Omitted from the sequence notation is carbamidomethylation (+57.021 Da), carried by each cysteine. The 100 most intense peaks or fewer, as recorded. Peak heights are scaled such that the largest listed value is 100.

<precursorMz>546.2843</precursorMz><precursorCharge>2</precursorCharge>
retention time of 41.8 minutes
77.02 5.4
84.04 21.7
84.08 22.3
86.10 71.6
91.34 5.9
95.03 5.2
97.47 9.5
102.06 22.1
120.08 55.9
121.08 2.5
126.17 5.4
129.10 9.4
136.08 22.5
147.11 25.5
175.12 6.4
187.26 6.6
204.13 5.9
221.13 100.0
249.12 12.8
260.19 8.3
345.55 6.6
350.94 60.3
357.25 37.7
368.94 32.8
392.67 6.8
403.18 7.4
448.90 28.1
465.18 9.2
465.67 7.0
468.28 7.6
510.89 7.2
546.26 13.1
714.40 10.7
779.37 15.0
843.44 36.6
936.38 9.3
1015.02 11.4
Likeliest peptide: TFEEVEPLK
Certainty: high, 99%
Modified residues: none; Error: -0.5 ppm; Explained intensity: 61%; Precursor neutral mass: 1090.554 Da; Stretches of unproven order: T1-F2, E4-E6
What each peak is: 84.04 immonium E-H2O | 84.08 immonium K-NH3 | 86.10 immonium L/I | 102.06 immonium E | 120.08 immonium F | 121.08 immonium F+i | 129.10 y1-H2O | 147.11 y1 | 221.13 a2 | 249.12 b2 | 260.19 y2 | 357.25 y3 | 468.28 y4-H2O | 714.40 y6 | 843.44 y7

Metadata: Species sampled: Paramecium tetraurelia. Peptides were generated by digestion with trypsin. These spectra were measured on timsTOF Pro 2.